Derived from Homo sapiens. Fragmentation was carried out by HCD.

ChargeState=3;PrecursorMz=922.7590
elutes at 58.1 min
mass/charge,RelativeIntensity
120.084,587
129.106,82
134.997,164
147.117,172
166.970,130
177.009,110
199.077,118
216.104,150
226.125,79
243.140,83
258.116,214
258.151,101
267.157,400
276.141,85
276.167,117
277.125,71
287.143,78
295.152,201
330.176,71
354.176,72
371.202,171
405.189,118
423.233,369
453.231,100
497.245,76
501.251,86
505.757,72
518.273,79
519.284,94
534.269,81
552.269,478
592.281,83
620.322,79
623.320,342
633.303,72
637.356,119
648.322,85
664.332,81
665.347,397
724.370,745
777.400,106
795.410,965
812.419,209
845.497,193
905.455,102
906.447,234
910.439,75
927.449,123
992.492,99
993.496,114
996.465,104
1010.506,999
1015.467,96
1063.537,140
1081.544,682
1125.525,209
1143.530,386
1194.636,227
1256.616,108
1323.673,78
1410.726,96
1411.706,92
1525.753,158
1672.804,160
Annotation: 552.269 (y4)
Ranked matches:
1. [Carbamyl]-QEKFFQELFDSELASQATAEFEK at M+1 | 40%
2. [Carbamyl]-QEKFFQELFDSELASQ[Deamidated]ATAEFEK | 10%
3. [Carbamyl]-QEKFFQ[Deamidated]ELFDSELASQATAEFEK | 5%
4. another sequence or form | 45%